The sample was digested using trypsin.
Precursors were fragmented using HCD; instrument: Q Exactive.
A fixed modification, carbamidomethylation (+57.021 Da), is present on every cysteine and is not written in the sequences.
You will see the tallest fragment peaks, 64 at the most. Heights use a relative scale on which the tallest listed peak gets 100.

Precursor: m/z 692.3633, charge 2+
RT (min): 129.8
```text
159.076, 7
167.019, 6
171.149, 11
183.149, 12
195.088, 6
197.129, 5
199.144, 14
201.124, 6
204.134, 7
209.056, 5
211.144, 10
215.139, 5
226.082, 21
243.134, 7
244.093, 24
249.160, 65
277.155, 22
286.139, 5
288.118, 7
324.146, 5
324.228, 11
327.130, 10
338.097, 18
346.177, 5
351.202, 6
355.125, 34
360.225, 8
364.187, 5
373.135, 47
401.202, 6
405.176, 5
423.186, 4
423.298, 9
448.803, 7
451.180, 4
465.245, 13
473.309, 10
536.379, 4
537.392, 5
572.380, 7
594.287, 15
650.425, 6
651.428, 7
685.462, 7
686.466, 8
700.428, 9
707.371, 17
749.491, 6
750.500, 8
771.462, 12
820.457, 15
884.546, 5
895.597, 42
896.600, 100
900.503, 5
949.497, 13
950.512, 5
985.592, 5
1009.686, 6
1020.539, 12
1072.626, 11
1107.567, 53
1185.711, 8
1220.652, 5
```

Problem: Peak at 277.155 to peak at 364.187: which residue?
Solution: Between the peaks lies a gap of 87.032, matching serine (S), for which the residue mass is 87.032.

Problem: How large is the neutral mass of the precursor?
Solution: The value is 1382.712 Da, the product of (m/z − 1.00728) and 2.

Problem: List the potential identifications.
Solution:
1. YLSAELLENFGK - high

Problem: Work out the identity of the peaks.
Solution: 204.13 (y2), 351.20 (y3), 465.25 (y4), 594.29 (y5), 707.37 (y6), 820.46 (y7), 949.50 (y8), 1020.54 (y9), 1107.57 (y10), 1220.65 (y11), 277.16 (b2), 364.19 (b3), 346.18 (b3-18), 249.16 (a2), 288.12 (int SAE), 401.20 (int LSAE)
Apparently also in the isolation window: ENEIPIIVLNVK, 2+, precursor 690.91. Ions: 244.09 (b2), 360.23 (y3), 373.14 (b3), 473.31 (y4), 572.38 (y5), 685.46 (y6), 895.60 (y8)